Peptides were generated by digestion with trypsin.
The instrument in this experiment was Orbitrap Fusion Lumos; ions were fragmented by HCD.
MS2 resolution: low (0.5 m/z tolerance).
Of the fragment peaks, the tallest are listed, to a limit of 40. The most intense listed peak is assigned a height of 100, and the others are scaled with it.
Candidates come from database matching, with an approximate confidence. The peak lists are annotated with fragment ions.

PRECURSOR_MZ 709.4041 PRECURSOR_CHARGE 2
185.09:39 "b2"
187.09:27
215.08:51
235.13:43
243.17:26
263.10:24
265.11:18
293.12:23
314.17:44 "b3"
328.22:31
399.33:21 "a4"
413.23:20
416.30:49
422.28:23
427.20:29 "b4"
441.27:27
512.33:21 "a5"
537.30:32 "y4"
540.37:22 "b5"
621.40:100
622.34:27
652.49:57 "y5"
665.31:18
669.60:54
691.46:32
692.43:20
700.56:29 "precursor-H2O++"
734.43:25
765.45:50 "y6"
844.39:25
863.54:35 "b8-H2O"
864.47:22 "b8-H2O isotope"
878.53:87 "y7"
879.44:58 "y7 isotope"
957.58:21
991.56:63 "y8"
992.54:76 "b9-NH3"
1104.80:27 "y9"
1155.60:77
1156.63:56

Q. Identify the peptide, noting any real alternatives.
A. LAEIILLDQFSR [99%]

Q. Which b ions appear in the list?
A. b2, b3, b4 and b5.

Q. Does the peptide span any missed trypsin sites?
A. No missed sites.

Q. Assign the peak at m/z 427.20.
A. You are looking at b4 at m/z 427.20, which corresponds to the first 4 residues (LAEI), charge 1+.